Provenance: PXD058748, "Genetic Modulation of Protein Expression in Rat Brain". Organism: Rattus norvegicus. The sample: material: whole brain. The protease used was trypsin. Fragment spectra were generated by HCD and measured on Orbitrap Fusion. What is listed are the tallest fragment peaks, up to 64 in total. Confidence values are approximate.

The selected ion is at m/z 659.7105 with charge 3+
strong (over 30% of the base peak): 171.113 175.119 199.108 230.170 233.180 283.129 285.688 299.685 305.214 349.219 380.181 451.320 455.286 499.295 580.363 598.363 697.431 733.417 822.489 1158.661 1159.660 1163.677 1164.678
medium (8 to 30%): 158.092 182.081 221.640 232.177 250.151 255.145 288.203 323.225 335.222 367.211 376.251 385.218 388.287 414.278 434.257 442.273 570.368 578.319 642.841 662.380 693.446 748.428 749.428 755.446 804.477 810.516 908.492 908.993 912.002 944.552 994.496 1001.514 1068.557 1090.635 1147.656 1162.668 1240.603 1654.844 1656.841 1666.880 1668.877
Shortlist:
1) [+304.2071]-K[+304.2071]GDMDELEK[+304.2071], 0.99
Modifications: a TMTpro tag on the N-terminus, a TMTpro tag on K1 and a TMTpro tag on K9
Mass error: +1.3 ppm
Explained intensity: 19%
Backbone bonds with an ion: 6 of 8
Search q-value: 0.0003
Observed mass: 1976.110 Da
Stretches of unproven order: G2-D3, M4-D5
Fragment assignments: {"305.21": "cleaved tag", "451.32": "y1", "455.29": "b3^2", "578.32": "b5^2", "580.36": "y2", "642.84": "b6^2", "693.45": "y3", "804.48": "y4-H2O", "822.49": "y4", "1068.56": "y6", "1240.60": "y8"}